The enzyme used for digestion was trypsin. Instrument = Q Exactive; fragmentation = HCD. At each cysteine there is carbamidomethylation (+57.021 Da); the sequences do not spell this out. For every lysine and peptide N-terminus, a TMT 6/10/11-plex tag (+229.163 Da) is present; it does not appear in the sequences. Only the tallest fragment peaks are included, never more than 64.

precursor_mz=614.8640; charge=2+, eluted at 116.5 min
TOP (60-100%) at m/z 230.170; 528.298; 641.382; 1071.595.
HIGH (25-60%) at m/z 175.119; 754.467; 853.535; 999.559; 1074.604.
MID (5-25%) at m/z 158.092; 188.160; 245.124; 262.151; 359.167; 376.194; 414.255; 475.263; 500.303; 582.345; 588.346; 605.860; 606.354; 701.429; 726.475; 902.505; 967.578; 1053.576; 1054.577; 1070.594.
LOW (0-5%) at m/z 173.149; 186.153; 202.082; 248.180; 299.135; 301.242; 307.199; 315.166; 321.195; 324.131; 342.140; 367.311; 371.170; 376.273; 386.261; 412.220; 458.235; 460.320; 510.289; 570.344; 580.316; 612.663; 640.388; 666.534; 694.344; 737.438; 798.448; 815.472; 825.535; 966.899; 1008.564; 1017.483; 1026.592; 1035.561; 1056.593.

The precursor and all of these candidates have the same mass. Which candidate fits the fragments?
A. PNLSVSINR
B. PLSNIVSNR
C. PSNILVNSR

C
How many b and y ions does each candidate match? 4 for A, 8 for B and 14 for C.

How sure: very high, 99%
Explained peaks: 158.092 -> y(1)-NH3 | 175.119 -> y(1) | 202.082 -> int. SN | 230.170 -> tag ion | 245.124 -> y(2)-NH3 | 262.151 -> y(2) | 315.166 -> int. SNI | 359.167 -> y(3)-NH3 | 376.194 -> y(3) | 386.261 -> a(2) | 414.255 -> b(2) | 458.235 -> y(4)-NH3 | 475.263 -> y(4) | 500.303 -> a(3) | 510.289 -> b(3)-H2O | 528.298 -> b(3) | 588.346 -> y(5) | 605.860 -> precursor-H2O++ | 606.354 -> precursor-NH3++ | 641.382 -> b(4) | 701.429 -> y(6) | 726.475 -> a(5) | 737.438 -> b(5)-NH3 | 754.467 -> b(5) | 798.448 -> y(7)-NH3 | 815.472 -> y(7) | 825.535 -> a(6) | 853.535 -> b(6) | 902.505 -> y(8) | 967.578 -> b(7)